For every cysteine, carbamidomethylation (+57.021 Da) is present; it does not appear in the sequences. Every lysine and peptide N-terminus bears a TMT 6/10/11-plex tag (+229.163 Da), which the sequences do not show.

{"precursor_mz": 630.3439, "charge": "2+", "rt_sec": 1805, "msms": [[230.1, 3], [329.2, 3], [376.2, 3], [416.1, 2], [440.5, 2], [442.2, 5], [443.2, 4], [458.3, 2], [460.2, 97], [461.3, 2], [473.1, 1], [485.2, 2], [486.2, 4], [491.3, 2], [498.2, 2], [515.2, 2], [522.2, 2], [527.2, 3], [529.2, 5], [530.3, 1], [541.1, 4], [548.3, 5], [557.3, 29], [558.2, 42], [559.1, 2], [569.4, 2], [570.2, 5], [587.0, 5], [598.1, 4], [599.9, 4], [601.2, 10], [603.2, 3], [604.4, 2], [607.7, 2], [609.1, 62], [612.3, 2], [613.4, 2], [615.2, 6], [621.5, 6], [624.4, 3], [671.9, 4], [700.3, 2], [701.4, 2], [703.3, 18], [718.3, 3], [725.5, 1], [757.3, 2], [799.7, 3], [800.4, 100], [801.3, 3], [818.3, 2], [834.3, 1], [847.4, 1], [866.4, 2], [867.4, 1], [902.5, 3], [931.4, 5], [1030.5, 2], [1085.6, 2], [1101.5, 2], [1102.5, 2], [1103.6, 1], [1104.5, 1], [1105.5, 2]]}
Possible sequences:
* VLDAGDPTSR (prob. 98%)
Molecular formula: C50[13C]4H91N14[15N]O19 | Error: +1.0 ppm | Share of listed intensity explained: 62% | Cleavages seen: 4 of 9 | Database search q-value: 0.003 | Protein match: T-cell surface glycoprotein CD5 (CD5, P06127) | Organism: Homo sapiens | Measured neutral mass: 1258.673 Da | Stretches of unproven order: L2-D3, A4-D6, P7-S9
Fragment assignments:
y4: 460.2
y7: 703.3
y9: 931.4
b1: 329.2
b3: 557.3
b6: 800.4
b9: 1085.6
y5-NH3: 558.2
y6-NH3: 615.2
a3: 529.2
parent-H2O²⁺: 621.5
y4 isotope: 461.3
y5-NH3 isotope: 559.1

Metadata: Sampled organism(s): Homo sapiens. Recorded for this sample: run type: fraction series; strain: Jurkat; material: cells; health: T-cell acute lymphoblastic leukemia cell line; time: 4 hours; tmt channels: vehicle (DMSO) x3, ALV1 1 µM, ALV2 1 µM; fraction: 5. Digestion was done with trypsin. Recorded with CID fragmentation (instrument: Orbitrap Fusion Lumos). The fragment scans are low resolution (about ±0.5 m/z).